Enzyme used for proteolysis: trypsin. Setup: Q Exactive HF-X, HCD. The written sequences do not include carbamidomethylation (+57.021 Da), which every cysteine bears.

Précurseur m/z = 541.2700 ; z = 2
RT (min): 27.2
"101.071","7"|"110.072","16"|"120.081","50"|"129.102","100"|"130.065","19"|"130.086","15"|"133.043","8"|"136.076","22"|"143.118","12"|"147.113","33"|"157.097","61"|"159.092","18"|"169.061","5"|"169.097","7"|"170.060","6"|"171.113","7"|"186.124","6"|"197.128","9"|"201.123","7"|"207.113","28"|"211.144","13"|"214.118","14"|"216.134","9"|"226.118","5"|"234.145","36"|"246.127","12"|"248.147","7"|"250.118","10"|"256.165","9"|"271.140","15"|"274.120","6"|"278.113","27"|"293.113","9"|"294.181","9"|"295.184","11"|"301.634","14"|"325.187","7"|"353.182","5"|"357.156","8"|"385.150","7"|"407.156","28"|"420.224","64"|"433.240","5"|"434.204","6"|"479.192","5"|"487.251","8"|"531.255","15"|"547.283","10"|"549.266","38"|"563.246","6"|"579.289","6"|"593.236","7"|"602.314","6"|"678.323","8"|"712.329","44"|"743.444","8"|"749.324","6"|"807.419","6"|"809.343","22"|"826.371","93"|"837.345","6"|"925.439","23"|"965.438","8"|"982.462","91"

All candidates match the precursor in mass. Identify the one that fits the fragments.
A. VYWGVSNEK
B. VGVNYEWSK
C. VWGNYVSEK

The answer is B. Looking at matched b and y ions, we get 2 for A, 10 for B and 2 for C.

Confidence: firm
Fragment assignments:
- a2, 129.102
- y6, 826.371
- y8, 982.462
- y3, 420.224
- b2, 157.097
- y5, 712.329
- y4, 549.266
- y2, 234.145
- y1, 147.113
- int. NYE, 407.156
- int. NY, 278.113
- y7, 925.439
- y6-NH3, 809.343
- Y immonium, 136.076
- W immonium, 159.092
- y1-NH3, 130.086
- y4-H2O, 531.255
- int. GVN, 271.140
- int. VN, 214.118
- int. NY-CO, 250.118
- b3, 256.165
- int. YE, 293.113
- y2-H2O, 216.134
- y8-NH3, 965.438
- int. NYEW, 593.236
- int. GVNY, 434.204
- int. WS, 274.120
- int. VN-CO, 186.124
- int. YEW, 479.192
- b4-NH3, 353.182